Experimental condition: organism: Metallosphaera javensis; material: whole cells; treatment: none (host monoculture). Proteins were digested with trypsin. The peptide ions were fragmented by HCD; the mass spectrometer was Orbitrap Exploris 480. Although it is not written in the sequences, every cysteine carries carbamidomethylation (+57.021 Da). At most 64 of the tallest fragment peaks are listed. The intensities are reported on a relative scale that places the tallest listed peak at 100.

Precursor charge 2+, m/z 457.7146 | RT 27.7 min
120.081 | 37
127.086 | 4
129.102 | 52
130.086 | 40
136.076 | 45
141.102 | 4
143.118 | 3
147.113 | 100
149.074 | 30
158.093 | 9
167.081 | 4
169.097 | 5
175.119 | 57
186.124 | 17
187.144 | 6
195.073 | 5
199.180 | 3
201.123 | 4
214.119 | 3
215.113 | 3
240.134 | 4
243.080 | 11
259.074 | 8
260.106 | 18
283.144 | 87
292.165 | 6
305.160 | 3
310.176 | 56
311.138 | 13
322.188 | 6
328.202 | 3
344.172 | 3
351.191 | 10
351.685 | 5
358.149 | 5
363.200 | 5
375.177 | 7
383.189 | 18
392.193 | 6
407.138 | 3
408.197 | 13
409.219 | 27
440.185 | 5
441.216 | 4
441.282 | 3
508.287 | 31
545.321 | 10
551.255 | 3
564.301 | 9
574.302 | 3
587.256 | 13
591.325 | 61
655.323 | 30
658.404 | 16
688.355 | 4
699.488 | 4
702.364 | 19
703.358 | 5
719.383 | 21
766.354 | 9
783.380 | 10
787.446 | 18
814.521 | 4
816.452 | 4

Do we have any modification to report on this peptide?
Yes, this peptide has oxidation on M3.

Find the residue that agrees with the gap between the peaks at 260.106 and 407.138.
The spacing of 147.032 matches methionine (M) with oxidation, whose residue mass is 147.035.

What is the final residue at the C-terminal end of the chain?
R (arginine).

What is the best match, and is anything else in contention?
MQM(ox)VSFR - 99%

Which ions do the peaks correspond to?
immonium F (120.081) | y1-NH3 (158.093) | y1 (175.119) | b2-NH3 (243.080) | b2 (260.106) | y2-NH3 (305.160) | y2 (322.188) | y6-H2O^2 (383.189) | y6^2 (392.193) | b3 (407.138) | y3 (409.219) | y4 (508.287) | y5-CH4SO (591.325) | y5 (655.323) | y6-CH4SO (719.383) | y6-NH3 (766.354) | y6 (783.380)